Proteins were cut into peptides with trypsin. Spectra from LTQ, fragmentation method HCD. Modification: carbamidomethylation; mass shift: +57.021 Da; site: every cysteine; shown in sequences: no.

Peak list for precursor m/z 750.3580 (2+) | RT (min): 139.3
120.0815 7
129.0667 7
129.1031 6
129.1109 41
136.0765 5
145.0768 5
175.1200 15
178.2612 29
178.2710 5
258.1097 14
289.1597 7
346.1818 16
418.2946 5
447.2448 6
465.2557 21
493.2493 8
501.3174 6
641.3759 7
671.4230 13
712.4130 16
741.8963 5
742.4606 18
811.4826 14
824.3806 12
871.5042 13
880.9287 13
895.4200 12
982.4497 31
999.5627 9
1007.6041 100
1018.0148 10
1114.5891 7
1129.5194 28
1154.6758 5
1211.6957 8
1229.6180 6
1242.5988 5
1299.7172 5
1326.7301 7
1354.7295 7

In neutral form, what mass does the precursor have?
Neutral mass = 2 × (m/z − 1.00728) = 1498.701 Da.

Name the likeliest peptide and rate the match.
GAELFSAYEDELR
Posterior probability: 99%

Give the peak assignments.
ion	m/z
immonium F	120.08
b2	129.07
immonium Y	136.08
y1	175.12
b3	258.11
y6	824.38
y7	895.42
y8	982.45
y9	1129.52
y10	1242.60

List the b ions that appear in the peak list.
b2 and b3.

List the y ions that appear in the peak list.
y1, y6, y7, y8, y9 and y10.